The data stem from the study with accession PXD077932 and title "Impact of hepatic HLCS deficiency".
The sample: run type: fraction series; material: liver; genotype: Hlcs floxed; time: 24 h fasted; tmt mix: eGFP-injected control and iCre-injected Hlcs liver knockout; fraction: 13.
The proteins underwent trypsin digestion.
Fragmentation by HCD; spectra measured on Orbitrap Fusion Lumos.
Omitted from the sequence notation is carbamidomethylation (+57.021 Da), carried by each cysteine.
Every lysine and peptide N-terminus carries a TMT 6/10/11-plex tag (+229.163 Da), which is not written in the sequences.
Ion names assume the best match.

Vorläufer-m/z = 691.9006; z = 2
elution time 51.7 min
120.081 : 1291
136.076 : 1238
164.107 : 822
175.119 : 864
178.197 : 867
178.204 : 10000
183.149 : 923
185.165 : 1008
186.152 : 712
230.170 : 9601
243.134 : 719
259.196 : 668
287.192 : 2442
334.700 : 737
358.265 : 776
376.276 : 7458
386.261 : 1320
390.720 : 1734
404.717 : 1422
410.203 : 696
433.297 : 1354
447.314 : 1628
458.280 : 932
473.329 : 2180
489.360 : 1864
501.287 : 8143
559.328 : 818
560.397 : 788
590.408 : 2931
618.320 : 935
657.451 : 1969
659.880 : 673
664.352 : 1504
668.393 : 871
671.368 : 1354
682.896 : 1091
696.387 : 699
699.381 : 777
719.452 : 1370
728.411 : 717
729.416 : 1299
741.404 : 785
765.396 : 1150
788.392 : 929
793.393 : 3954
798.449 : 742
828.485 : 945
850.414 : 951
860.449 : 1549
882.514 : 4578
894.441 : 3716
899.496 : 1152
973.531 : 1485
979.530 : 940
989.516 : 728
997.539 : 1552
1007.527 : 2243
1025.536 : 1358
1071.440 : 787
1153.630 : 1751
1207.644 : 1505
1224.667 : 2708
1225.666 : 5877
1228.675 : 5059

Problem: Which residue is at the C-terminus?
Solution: Residue: lysine (K).

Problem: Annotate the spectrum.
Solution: 376.276 = y(1) | 489.360 = y(2) | 590.408 = y(3) | 719.452 = y(4) | 882.514 = y(5) | 997.539 = y(6) | 287.192 = b(1) | 386.261 = b(2) | 501.287 = b(3) | 664.352 = b(4) | 793.393 = b(5) | 894.441 = b(6) | 1007.527 = b(7) | 979.530 = y(6)-18 | 989.516 = b(7)-18 | 259.196 = a(1) | 358.265 = a(2) | 765.396 = a(5) | 682.896 = p-18^2+ | 136.076 = immonium Y | 230.170 = whole tag

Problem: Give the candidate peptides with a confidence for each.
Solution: GVDYETLK (99%)